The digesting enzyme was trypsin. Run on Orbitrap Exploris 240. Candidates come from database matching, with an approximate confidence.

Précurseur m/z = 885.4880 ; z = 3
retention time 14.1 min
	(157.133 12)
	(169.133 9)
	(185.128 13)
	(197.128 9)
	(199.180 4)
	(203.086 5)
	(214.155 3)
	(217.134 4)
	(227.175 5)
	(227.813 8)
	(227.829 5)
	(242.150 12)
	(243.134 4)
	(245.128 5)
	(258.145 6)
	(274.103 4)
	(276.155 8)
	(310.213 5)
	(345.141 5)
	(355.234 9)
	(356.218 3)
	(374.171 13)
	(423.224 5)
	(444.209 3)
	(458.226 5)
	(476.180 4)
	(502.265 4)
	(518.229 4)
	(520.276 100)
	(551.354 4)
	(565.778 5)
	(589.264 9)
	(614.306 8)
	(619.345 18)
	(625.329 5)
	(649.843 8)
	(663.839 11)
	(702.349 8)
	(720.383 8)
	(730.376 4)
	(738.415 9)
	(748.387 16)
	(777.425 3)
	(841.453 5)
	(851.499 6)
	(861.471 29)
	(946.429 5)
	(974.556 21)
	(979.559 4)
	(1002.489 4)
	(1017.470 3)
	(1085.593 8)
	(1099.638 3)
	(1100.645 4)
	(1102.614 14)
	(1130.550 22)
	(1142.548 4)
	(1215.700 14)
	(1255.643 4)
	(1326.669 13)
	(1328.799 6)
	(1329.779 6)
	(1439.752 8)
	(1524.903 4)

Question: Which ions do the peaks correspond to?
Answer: y2 +EK at 276.155 | y3 +F at 423.224 | y4 +P at 520.276 | y5 +V at 619.345 | y6 +E at 748.387 | y7 +L at 861.471 | y8 +L at 974.556 | y9 +Q at 1102.614 | y10 +L at 1215.700 | y13 +PVI at 1524.903 | b2 +IA at 185.128 | b5 +SGE at 458.226 | b6 +M at 589.264 | b7 +L at 702.349 | b10 +GKD at 1002.489 | b11 +Q at 1130.550 | b11++ at 565.778 | b12++ +P at 614.306 | b13 +V at 1326.669 | b13++ at 663.839 | b14 +I at 1439.752 | b14++ at 720.383 | y2-H2O at 258.145 | y4-H2O at 502.265 | y6-H2O at 730.376 | y9-NH3 at 1085.593 | a2 at 157.133 | internal-PV-CO at 169.133 | internal-PV at 197.128 | internal-IL-CO at 199.180 | internal-LQ-CO at 214.155 | internal-PF-CO at 217.134 | internal-IL at 227.175 | internal-LQ at 242.150 | internal-LE at 243.134 | internal-PF at 245.128 | internal-SGE at 274.103 | internal-PVI at 310.213 | internal-ASGE at 345.141 | internal-ILQ at 355.234 | internal-LLE at 356.218 | internal-PFE at 374.171 | internal-PVILQ at 551.354

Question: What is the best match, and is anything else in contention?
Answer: IASGEMLGKDQPVILQLLEVPFEK - near certain, 99%

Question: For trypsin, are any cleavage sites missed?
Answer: No cut occurred after K9, so the count is 1.